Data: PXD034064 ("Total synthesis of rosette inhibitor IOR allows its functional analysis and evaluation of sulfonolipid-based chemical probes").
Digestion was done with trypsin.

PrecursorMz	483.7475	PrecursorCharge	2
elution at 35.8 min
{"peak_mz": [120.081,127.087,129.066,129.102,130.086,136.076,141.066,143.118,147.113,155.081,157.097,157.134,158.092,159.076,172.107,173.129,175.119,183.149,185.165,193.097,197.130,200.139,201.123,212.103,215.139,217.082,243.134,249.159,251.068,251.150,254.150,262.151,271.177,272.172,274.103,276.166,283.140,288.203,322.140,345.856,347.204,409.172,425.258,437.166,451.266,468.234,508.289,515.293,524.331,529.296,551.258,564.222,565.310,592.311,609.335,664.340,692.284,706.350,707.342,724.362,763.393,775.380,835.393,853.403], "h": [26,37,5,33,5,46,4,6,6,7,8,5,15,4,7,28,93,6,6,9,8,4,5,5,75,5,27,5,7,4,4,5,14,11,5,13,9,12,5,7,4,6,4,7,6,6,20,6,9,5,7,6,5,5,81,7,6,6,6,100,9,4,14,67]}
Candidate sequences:
* IEDTGYIR (prob. 99%)
Formula: C42H67N11O15; Theoretical neutral mass: 965.4818 Da; Precursor mass error: -1.4 ppm; Explained intensity: 63%; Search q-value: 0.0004; Species: Salpingoeca rosetta
Fragment assignments: 724.362 y_6, 175.119 y_1, 609.335 y_5, 215.139 a_2, 853.403 y_7, 136.076 imm Y, 243.134 b_2, 508.289 y_4, 158.092 y_1-NH3, 835.393 y_7-H2O, 271.177 y_2-NH3, 288.203 y_2, 437.166 internal DTGY, 706.350 y_6-H2O, 707.342 y_6-NH3, 451.266 y_3, 217.082 internal DT, 592.311 y_5-NH3, 322.140 internal TGY, 274.103 internal DTG, 159.076 internal TG, 141.066 internal TG-H2O